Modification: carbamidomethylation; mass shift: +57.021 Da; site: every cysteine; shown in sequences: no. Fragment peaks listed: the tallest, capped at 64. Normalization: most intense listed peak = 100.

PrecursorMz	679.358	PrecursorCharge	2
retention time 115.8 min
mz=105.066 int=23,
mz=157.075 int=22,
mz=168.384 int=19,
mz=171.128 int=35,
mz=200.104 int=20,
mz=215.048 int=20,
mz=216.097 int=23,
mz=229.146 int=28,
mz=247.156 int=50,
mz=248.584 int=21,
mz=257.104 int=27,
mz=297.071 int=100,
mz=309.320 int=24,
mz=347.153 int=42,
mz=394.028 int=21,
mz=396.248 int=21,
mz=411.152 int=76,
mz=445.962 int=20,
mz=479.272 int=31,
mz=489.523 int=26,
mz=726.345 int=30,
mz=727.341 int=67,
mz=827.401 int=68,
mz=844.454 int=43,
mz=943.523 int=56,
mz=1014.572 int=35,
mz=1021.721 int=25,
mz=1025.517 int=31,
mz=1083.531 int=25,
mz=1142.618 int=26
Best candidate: SQQAVEAIENLR
Estimated confidence: strong, 90%
Close rivals: none
Theoretical neutral mass: 1356.6997 Da | Intensity explained: 14% | Bonds covered: 3 of 11 | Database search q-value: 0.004 | Measured neutral mass: 1356.701 Da | Order not fixed by the main ion series: S1-Q2, Q3-A4, E6-R12
Labelled peaks: {"216.097": "b2", "844.454": "y7", "943.523": "y8", "1142.618": "y10"}

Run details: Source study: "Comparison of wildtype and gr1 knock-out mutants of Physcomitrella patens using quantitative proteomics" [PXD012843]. Origin (species): Physcomitrium patens. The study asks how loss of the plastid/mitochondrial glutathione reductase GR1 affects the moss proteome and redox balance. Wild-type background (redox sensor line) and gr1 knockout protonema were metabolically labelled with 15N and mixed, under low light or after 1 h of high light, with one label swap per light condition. Experimental condition: material: protonema; treatment: high light; time: 1 h; mixed genotypes: wild type background (plastid roGFP2 sensor line) and gr1 knockout. The proteins had been digested by trypsin. Spectra from Q Exactive, fragmentation method HCD.